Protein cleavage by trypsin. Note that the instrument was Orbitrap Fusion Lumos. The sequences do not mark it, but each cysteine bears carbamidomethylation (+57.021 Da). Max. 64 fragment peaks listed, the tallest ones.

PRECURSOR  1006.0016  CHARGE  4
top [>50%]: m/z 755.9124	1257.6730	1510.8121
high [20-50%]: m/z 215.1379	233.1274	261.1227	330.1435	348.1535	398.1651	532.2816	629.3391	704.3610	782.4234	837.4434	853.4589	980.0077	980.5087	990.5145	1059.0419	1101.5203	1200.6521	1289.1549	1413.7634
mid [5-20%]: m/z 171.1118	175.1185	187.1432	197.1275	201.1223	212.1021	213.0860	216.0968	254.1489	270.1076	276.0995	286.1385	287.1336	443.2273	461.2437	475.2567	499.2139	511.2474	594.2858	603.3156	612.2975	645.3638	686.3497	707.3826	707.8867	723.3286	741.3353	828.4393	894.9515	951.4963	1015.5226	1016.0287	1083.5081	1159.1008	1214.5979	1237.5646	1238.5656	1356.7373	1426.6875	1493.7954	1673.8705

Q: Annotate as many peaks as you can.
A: GL internal (171.1118), y1 (175.1185), a2 (187.1432), b2-H2O (197.1275), SI internal (201.1223), PD internal (213.0860), b2 (215.1379), SAG internal (216.0968), PGV internal (254.1489), LM(ox) internal (261.1227), PDG internal (270.1076), M(ox)Q internal (276.0995), GLD internal (286.1385), QTG internal (287.1336), PYS-H2O internal (330.1435), PYS internal (348.1535), PDGQ internal (398.1651), y4 (461.2437), b4 (475.2567), PDGQI internal (511.2474), y5 (532.2816), b5 (603.3156), PDGQIT internal (612.2975), y12²⁺ (629.3391), y6 (645.3638), b6-H2O (686.3497), b6 (704.3610), y14²⁺ (707.3826), y14²⁺ iso1 (707.8867), y15²⁺ (755.9124), y7 (782.4234), y16-H2O²⁺ (828.4393), y16²⁺ (837.4434), y8 (853.4589), y17²⁺ (894.9515), y18²⁺ (951.4963), y19²⁺ (980.0077), y19²⁺ iso1 (980.5087), y9 (990.5145), y20²⁺ (1015.5226), y20²⁺ iso1 (1016.0287), y21²⁺ (1059.0419), b10-H2O (1083.5081), b10 (1101.5203), y23²⁺ (1159.1008), y11 (1200.6521), b11 (1214.5979), y12 (1257.6730), y25²⁺ (1289.1549), y13 (1356.7373), y14 (1413.7634), b13-H2O (1426.6875), y15-NH3 (1493.7954), y15 (1510.8121), y16 (1673.8705)

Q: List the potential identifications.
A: TLLM(ox)QTPDGQITEPYSISAGLDYPGVGPLHAHLAQTGR
Assignment confidence: very strong, 99%
Alternatives: none in contention

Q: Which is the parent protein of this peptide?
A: Tryptophan synthase beta chain (trpB, A5FA73), residues 287 to 324.

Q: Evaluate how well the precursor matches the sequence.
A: Compared with the calculated m/z (1006.0086), the error amounts to -6.9 ppm.